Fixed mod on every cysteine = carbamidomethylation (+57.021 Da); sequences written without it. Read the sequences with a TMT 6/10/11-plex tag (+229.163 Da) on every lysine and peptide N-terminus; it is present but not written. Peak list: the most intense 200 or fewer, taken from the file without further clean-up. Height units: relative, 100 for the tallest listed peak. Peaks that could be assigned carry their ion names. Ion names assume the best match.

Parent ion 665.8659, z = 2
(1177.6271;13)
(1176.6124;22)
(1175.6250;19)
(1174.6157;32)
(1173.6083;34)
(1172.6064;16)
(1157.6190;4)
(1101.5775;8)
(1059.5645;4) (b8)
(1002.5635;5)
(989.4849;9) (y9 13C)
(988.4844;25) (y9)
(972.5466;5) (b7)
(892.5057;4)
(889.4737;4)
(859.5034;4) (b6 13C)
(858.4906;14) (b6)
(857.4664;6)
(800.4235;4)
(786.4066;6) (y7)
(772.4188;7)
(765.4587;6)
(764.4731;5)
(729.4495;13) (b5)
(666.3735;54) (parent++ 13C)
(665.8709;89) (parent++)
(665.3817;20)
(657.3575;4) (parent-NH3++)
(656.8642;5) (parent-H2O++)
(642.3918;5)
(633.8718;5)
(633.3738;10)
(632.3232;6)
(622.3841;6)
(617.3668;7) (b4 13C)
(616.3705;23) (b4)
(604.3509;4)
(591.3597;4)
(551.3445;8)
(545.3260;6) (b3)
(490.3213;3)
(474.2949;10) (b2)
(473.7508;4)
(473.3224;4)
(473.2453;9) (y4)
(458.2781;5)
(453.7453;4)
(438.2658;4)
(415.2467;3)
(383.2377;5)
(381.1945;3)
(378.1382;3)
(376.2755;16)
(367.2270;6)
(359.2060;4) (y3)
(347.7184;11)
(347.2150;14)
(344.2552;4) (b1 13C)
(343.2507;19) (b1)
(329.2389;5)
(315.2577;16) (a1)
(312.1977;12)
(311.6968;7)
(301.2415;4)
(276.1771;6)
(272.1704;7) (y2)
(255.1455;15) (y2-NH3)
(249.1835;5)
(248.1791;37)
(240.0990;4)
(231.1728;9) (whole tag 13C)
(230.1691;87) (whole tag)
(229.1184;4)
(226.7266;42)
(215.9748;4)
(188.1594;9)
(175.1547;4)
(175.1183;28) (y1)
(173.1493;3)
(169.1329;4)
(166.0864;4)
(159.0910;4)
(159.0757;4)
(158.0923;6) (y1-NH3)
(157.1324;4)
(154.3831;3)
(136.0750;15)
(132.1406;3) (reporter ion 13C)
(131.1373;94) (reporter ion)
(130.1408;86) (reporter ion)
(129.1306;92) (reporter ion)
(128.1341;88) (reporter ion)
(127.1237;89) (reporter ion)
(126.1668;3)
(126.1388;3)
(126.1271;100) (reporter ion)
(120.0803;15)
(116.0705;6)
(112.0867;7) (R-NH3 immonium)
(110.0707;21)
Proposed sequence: LMAALENSPR, high, 99%
PTMs: only the fixed ones; Theoretical neutral mass: 1329.7278 Da; Precursor error: -7.9 ppm; Backbone bonds with an ion: 9 of 9; Measured neutral mass: 1329.717 Da; Order taken from the database: none

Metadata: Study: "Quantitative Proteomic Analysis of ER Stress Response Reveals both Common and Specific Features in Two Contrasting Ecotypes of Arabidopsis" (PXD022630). Organism(s): Arabidopsis thaliana. Sample conditions: material: whole seedlings. For digestion, trypsin was used. The fragmentation method was HCD, and the measurements were made on Q Exactive.